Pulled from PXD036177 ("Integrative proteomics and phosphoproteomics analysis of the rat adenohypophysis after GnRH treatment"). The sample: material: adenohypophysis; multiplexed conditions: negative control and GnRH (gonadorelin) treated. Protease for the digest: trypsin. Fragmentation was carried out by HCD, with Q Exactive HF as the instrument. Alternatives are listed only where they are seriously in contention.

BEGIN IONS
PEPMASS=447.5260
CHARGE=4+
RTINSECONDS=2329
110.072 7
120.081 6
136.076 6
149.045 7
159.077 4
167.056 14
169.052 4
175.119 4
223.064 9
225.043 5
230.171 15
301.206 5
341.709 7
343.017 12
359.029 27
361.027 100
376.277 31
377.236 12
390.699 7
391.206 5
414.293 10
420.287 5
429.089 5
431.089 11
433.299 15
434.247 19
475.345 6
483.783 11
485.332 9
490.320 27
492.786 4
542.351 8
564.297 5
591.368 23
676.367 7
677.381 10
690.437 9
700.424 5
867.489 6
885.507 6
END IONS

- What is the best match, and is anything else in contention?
  [+229.1629]-AIAGTGANVIVTGGK[+229.1629]
How sure: very high

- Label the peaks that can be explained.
  tag ion = 230.171 | b1 = 301.206 | y1 = 376.277 | b2 = 414.293 | y2 = 433.299 | b3 = 485.332 | y3 = 490.320 | b4 = 542.351 | y4 = 591.368 | y5 = 690.437 | b6 = 700.424 | b8-H2O = 867.489 | b8 = 885.507

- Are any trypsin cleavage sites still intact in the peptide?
  No missed cleavages.

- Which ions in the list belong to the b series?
  b1, b2, b3, b4, b6 and b8.

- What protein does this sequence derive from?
  T-complex protein 1 subunit theta (Cct8, D4ACB8), residues 282 to 296.